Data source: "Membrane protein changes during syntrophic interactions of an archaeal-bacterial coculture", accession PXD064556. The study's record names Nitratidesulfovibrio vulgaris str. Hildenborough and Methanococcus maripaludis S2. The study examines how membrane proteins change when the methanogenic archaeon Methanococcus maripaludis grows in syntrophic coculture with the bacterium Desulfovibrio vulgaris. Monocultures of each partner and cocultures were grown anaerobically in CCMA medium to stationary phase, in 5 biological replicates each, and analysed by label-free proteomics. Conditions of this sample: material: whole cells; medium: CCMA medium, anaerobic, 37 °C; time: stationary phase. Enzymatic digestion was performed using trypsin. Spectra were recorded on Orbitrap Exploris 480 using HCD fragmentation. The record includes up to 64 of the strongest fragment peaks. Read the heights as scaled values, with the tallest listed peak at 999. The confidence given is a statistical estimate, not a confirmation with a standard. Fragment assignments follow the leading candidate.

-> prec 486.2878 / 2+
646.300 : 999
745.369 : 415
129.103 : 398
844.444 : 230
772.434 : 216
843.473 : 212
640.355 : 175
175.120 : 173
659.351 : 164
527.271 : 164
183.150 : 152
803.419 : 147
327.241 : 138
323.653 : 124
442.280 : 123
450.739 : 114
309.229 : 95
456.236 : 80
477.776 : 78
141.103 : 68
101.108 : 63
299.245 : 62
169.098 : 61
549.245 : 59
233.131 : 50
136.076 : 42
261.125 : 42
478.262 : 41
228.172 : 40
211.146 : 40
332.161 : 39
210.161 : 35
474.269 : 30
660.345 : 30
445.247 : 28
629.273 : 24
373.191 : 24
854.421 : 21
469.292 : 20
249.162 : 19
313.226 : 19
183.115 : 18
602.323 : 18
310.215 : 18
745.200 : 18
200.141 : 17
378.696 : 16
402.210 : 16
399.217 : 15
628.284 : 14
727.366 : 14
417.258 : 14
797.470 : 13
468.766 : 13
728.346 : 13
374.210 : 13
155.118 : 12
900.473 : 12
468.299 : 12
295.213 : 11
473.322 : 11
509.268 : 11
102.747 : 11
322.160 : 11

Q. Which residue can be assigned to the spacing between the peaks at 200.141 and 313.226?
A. The match is leucine or isoleucine (L/I): gap 113.085, residue mass 113.084.

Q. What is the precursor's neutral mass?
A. The expression (m/z − 1.00728) × 2 evaluates to 970.561 Da.

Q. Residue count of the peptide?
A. Residues: 9.

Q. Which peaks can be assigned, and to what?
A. 772.434 = y7, 843.473 = y8, 175.120 = y1, 659.351 = y6, 477.776 = p-NH3 2+, 101.108 = a1, 474.269 = y4, 313.226 = b3, 183.115 = b2-NH3, 602.323 = y5, 200.141 = b2, 295.213 = b3-H2O

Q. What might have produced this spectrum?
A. KALGQGIER (0.99)
Probably mixed in: KVVPAGMDR/2 at m/z 486.77, with 228.172 = b2, 327.241 = b3, 549.245 = y5, 646.300 = y6, 745.369 = y7, 844.444 = y8